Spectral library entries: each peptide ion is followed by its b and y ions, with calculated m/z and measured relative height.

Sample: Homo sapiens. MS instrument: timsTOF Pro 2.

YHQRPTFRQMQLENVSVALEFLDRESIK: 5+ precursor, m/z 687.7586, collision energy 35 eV
x=316.690 | RelativeIntensity=94.0 | label=y5++
x=625.343 | RelativeIntensity=68.5 | label=y10++
x=660.862 | RelativeIntensity=47.6 | label=y11++
x=737.362 | RelativeIntensity=54.8 | label=b11++
x=747.400 | RelativeIntensity=53.6 | label=y6
x=753.912 | RelativeIntensity=51.8 | label=y13++
x=793.904 | RelativeIntensity=57.1 | label=b12++
x=803.446 | RelativeIntensity=65.5 | label=y14++
x=858.425 | RelativeIntensity=73.8 | label=b13++
x=860.467 | RelativeIntensity=35.1 | label=y15++
x=860.484 | RelativeIntensity=29.2 | label=y7
x=915.447 | RelativeIntensity=100.0 | label=b14++
x=930.458 | RelativeIntensity=85.1 | label=b7
x=1007.552 | RelativeIntensity=33.3 | label=y8
x=1093.550 | RelativeIntensity=60.7 | label=b18++
x=1136.595 | RelativeIntensity=56.0 | label=y9
x=1214.618 | RelativeIntensity=29.8 | label=b9
x=1320.716 | RelativeIntensity=29.8 | label=y11

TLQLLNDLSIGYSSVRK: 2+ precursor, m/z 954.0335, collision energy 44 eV
x=343.198 | RelativeIntensity=70.6 | label=b3
x=402.282 | RelativeIntensity=100.0 | label=y3
x=456.282 | RelativeIntensity=95.2 | label=b4
x=489.314 | RelativeIntensity=32.9 | label=y4
x=569.366 | RelativeIntensity=75.3 | label=b5
x=576.346 | RelativeIntensity=43.1 | label=y5
x=683.409 | RelativeIntensity=15.8 | label=b6
x=796.431 | RelativeIntensity=59.6 | label=y7
x=798.436 | RelativeIntensity=74.7 | label=b7
x=909.515 | RelativeIntensity=8.2 | label=y8
x=911.520 | RelativeIntensity=61.6 | label=b8
x=996.547 | RelativeIntensity=18.5 | label=y9
x=1109.631 | RelativeIntensity=44.5 | label=y10
x=1111.636 | RelativeIntensity=41.8 | label=b10
x=1224.658 | RelativeIntensity=43.8 | label=y11
x=1338.701 | RelativeIntensity=18.5 | label=y12
x=1451.785 | RelativeIntensity=36.3 | label=y13
x=1564.869 | RelativeIntensity=43.1 | label=y14

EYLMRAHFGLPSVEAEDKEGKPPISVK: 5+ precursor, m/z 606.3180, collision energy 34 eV
x=246.181 | RelativeIntensity=3.7 | label=y2
x=293.113 | RelativeIntensity=25.6 | label=b2
x=320.705 | RelativeIntensity=28.6 | label=y6++
x=333.213 | RelativeIntensity=39.1 | label=y3
x=451.221 | RelativeIntensity=29.0 | label=b7++
x=477.785 | RelativeIntensity=44.4 | label=y9++
x=541.832 | RelativeIntensity=45.1 | label=y10++
x=543.350 | RelativeIntensity=42.4 | label=y5
x=553.266 | RelativeIntensity=62.6 | label=b9++
x=599.346 | RelativeIntensity=42.1 | label=y11++
x=609.808 | RelativeIntensity=24.9 | label=b10++
x=640.403 | RelativeIntensity=100.0 | label=y6
x=658.334 | RelativeIntensity=38.7 | label=b11++
x=663.867 | RelativeIntensity=25.9 | label=y12++
x=693.339 | RelativeIntensity=35.7 | label=b5
x=699.385 | RelativeIntensity=53.5 | label=y13++
x=701.850 | RelativeIntensity=33.7 | label=b12++
x=751.385 | RelativeIntensity=20.5 | label=b13++
x=764.376 | RelativeIntensity=10.1 | label=b6
x=768.498 | RelativeIntensity=8.1 | label=y7
x=813.441 | RelativeIntensity=31.6 | label=y15++
x=815.906 | RelativeIntensity=39.4 | label=b14++
x=825.519 | RelativeIntensity=22.6 | label=y8
x=856.957 | RelativeIntensity=31.6 | label=y16++
x=901.435 | RelativeIntensity=25.2 | label=b7
x=905.483 | RelativeIntensity=26.6 | label=y17++
x=954.562 | RelativeIntensity=17.8 | label=y9
x=1082.657 | RelativeIntensity=14.8 | label=y10
x=1105.525 | RelativeIntensity=16.5 | label=b9
x=1197.684 | RelativeIntensity=13.1 | label=y11
x=1218.609 | RelativeIntensity=15.8 | label=b10
x=1326.726 | RelativeIntensity=33.7 | label=y12

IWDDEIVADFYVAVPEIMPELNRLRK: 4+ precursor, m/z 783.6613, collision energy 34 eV
x=300.171 | RelativeIntensity=29.2 | label=b2
x=415.198 | RelativeIntensity=38.4 | label=b3
x=635.377 | RelativeIntensity=35.0 | label=y10++
x=659.267 | RelativeIntensity=29.6 | label=b5
x=748.424 | RelativeIntensity=100.0 | label=y12++
x=772.351 | RelativeIntensity=20.1 | label=b6
x=797.958 | RelativeIntensity=35.0 | label=y13++
x=833.477 | RelativeIntensity=51.0 | label=y14++
x=871.420 | RelativeIntensity=24.8 | label=b7
x=883.011 | RelativeIntensity=29.2 | label=y15++
x=942.457 | RelativeIntensity=21.4 | label=b8
x=964.543 | RelativeIntensity=27.5 | label=y16++
x=1038.077 | RelativeIntensity=34.4 | label=y17++
x=1057.484 | RelativeIntensity=39.1 | label=b9
x=1095.591 | RelativeIntensity=25.8 | label=y18++
x=1131.109 | RelativeIntensity=12.9 | label=y19++
x=1180.643 | RelativeIntensity=26.5 | label=y20++
x=1204.552 | RelativeIntensity=30.6 | label=b10
x=1237.185 | RelativeIntensity=13.6 | label=y21++
x=1367.615 | RelativeIntensity=8.5 | label=b11
x=1509.773 | RelativeIntensity=29.6 | label=y25++
x=1537.721 | RelativeIntensity=18.0 | label=b13

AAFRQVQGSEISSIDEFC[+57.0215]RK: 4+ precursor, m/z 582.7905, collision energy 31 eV
x=427.695 | RelativeIntensity=24.8 | label=y6++
x=446.251 | RelativeIntensity=26.9 | label=b4
x=463.245 | RelativeIntensity=19.4 | label=y3
x=527.753 | RelativeIntensity=29.5 | label=y8++
x=571.269 | RelativeIntensity=74.2 | label=y9++
x=574.310 | RelativeIntensity=100.0 | label=b5
x=594.312 | RelativeIntensity=27.9 | label=b11++
x=610.313 | RelativeIntensity=30.7 | label=y4
x=627.811 | RelativeIntensity=40.1 | label=y10++
x=673.378 | RelativeIntensity=42.1 | label=b6
x=681.344 | RelativeIntensity=36.7 | label=b13++
x=692.332 | RelativeIntensity=37.5 | label=y11++
x=735.848 | RelativeIntensity=7.2 | label=y12++
x=739.356 | RelativeIntensity=25.8 | label=y5
x=764.359 | RelativeIntensity=47.3 | label=y13++
x=801.437 | RelativeIntensity=17.8 | label=b7
x=854.383 | RelativeIntensity=21.4 | label=y6
x=858.458 | RelativeIntensity=35.9 | label=b8
x=933.455 | RelativeIntensity=21.2 | label=b17++
x=945.490 | RelativeIntensity=27.1 | label=b9
x=967.467 | RelativeIntensity=14.0 | label=y7
x=1054.499 | RelativeIntensity=17.8 | label=y8
x=1074.533 | RelativeIntensity=10.1 | label=b10
x=1141.531 | RelativeIntensity=11.9 | label=y9
x=1254.615 | RelativeIntensity=15.8 | label=y10

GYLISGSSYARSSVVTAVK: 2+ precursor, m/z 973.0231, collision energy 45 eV
x=418.266 | RelativeIntensity=83.2 | label=y4
x=447.260 | RelativeIntensity=75.2 | label=b4
x=591.314 | RelativeIntensity=100.0 | label=b6
x=765.378 | RelativeIntensity=55.8 | label=b8
x=928.441 | RelativeIntensity=8.0 | label=b9
x=946.568 | RelativeIntensity=64.6 | label=y9
x=1017.605 | RelativeIntensity=53.1 | label=y10
x=1155.579 | RelativeIntensity=43.4 | label=b11
x=1180.668 | RelativeIntensity=20.3 | label=y11
x=1411.754 | RelativeIntensity=82.3 | label=y14
x=1428.712 | RelativeIntensity=33.6 | label=b14
x=1498.786 | RelativeIntensity=42.5 | label=y15
x=1527.780 | RelativeIntensity=71.7 | label=b15

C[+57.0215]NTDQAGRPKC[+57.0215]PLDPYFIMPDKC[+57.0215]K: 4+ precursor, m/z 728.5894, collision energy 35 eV
x=307.143 | RelativeIntensity=39.1 | label=y2
x=324.163 | RelativeIntensity=100.0 | label=y5++
x=376.129 | RelativeIntensity=77.6 | label=b3
x=435.238 | RelativeIntensity=78.9 | label=y3
x=491.155 | RelativeIntensity=57.1 | label=b4
x=519.759 | RelativeIntensity=78.3 | label=y8++
x=550.265 | RelativeIntensity=25.5 | label=y4
x=644.780 | RelativeIntensity=49.7 | label=b11++
x=647.318 | RelativeIntensity=87.0 | label=y5
x=649.817 | RelativeIntensity=74.5 | label=y10++
x=690.251 | RelativeIntensity=60.9 | label=b6
x=778.359 | RelativeIntensity=73.3 | label=y6
x=807.362 | RelativeIntensity=68.3 | label=b14++
x=812.399 | RelativeIntensity=86.3 | label=y13++
x=855.888 | RelativeIntensity=77.0 | label=b15++
x=891.443 | RelativeIntensity=92.5 | label=y7
x=892.414 | RelativeIntensity=56.5 | label=y14++
x=903.374 | RelativeIntensity=36.0 | label=b8
x=937.420 | RelativeIntensity=37.3 | label=b16++
x=1010.954 | RelativeIntensity=13.7 | label=b17++
x=1038.511 | RelativeIntensity=49.7 | label=y8
x=1239.056 | RelativeIntensity=44.7 | label=b21++
x=1298.627 | RelativeIntensity=22.4 | label=y10

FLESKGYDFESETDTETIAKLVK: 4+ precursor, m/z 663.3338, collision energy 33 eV
x=558.397 | RelativeIntensity=47.4 | label=y5
x=671.481 | RelativeIntensity=78.8 | label=y6
x=717.888 | RelativeIntensity=89.8 | label=y13++
x=767.341 | RelativeIntensity=67.1 | label=b13++
x=772.529 | RelativeIntensity=100.0 | label=y7
x=782.409 | RelativeIntensity=99.3 | label=y14++
x=825.414 | RelativeIntensity=38.7 | label=b7
x=855.943 | RelativeIntensity=92.0 | label=y15++
x=913.457 | RelativeIntensity=38.0 | label=y16++
x=940.441 | RelativeIntensity=42.3 | label=b8
x=1002.619 | RelativeIntensity=59.1 | label=y9
x=1218.694 | RelativeIntensity=41.6 | label=y11
x=1347.737 | RelativeIntensity=38.0 | label=y12

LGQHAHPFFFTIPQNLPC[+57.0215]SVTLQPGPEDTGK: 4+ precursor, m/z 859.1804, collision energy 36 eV
x=305.182 | RelativeIntensity=17.7 | label=y3
x=400.693 | RelativeIntensity=50.8 | label=y8++
x=518.262 | RelativeIntensity=13.5 | label=b9++
x=521.264 | RelativeIntensity=22.8 | label=y10++
x=591.796 | RelativeIntensity=21.9 | label=b10++
x=621.322 | RelativeIntensity=21.1 | label=y12++
x=642.320 | RelativeIntensity=23.3 | label=b11++
x=644.326 | RelativeIntensity=26.0 | label=b6
x=646.304 | RelativeIntensity=19.5 | label=y6
x=698.862 | RelativeIntensity=55.0 | label=b12++
x=703.326 | RelativeIntensity=6.9 | label=y7
x=793.380 | RelativeIntensity=29.7 | label=y15++
x=800.378 | RelativeIntensity=100.0 | label=y8
x=811.417 | RelativeIntensity=29.7 | label=b14++
x=868.439 | RelativeIntensity=34.6 | label=b15++
x=888.448 | RelativeIntensity=23.3 | label=b8
x=924.981 | RelativeIntensity=29.1 | label=b16++
x=928.437 | RelativeIntensity=26.8 | label=y9
x=1019.499 | RelativeIntensity=20.0 | label=y19++
x=1035.516 | RelativeIntensity=14.9 | label=b9
x=1041.521 | RelativeIntensity=5.1 | label=y10
x=1053.523 | RelativeIntensity=8.0 | label=b18++
x=1126.565 | RelativeIntensity=4.4 | label=y21++
x=1142.569 | RelativeIntensity=11.3 | label=y11
x=1146.573 | RelativeIntensity=34.2 | label=b20++
x=1182.584 | RelativeIntensity=17.5 | label=b10
x=1197.097 | RelativeIntensity=24.0 | label=b21++
x=1241.637 | RelativeIntensity=21.3 | label=y12
x=1253.639 | RelativeIntensity=25.7 | label=b22++
x=1317.668 | RelativeIntensity=22.6 | label=b23++
x=1328.669 | RelativeIntensity=27.3 | label=y13
x=1396.716 | RelativeIntensity=15.1 | label=b12
x=1585.753 | RelativeIntensity=2.0 | label=y15